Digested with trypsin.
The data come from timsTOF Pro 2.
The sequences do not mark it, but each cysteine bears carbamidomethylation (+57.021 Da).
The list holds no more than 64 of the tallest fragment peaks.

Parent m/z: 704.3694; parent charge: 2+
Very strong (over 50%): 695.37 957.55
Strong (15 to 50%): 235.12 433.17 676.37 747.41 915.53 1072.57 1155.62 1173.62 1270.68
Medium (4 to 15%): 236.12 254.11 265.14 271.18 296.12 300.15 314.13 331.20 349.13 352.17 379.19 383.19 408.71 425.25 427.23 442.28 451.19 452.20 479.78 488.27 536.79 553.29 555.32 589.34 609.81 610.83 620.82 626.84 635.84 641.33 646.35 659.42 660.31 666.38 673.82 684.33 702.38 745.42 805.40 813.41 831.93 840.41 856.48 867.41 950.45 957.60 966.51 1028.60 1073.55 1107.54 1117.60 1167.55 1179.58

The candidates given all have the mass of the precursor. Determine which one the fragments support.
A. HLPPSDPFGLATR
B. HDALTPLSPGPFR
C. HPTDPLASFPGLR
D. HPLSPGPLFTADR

HPTDPLASFPGLR, listed as C. Counting the matched b and y ions gives 2 for A, 2 for B, 12 for C and 4 for D.

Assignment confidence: confident
Annotated peaks: y9 957.55, p-H2O++ 695.37, b2 235.12, y12 1270.68, y11 1173.62, y10 1072.57, y11-H2O 1155.62, y7 747.41, b4-H2O 433.17, y6 676.37, y4-NH3 425.25, y10++ 536.79, y12++ 635.84, y12-H2O++ 626.84, int(PTD) 314.13, y2-NH3 271.18, y4 442.28, y5 589.34, b4 451.19